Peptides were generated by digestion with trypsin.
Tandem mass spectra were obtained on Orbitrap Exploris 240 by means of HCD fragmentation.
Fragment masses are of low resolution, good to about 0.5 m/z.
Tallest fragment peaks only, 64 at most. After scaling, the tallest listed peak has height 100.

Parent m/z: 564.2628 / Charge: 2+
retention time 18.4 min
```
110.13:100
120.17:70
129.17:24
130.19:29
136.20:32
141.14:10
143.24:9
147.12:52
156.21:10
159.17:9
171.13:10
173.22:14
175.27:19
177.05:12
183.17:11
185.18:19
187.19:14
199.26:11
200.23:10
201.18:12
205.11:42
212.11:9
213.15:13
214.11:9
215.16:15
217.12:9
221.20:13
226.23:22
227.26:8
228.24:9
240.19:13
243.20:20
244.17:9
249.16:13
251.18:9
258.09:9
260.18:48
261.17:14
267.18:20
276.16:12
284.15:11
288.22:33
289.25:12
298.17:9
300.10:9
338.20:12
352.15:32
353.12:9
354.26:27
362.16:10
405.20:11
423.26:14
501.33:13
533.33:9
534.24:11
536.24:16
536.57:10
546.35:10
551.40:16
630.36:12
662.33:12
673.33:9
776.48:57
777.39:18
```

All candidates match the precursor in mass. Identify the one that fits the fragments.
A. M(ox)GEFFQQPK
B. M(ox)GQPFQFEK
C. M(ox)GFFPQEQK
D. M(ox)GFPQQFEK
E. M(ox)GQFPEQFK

D fits best. Matched fragment ions of the b and y series: 3 for A, 5 for B, 4 for C, 7 for D and 4 for E.

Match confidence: 99%
Explained peaks: y1 = 147.12, y2 = 276.16, y3 = 423.26, y4 = 551.40, y6 = 776.48, b2 = 205.11, b3 = 352.15, y1-H2O = 129.17, y3-H2O = 405.20, y4-H2O = 533.33, y5-NH3 = 662.33, a2 = 177.05, b3 isotope = 353.12, y6 isotope = 777.39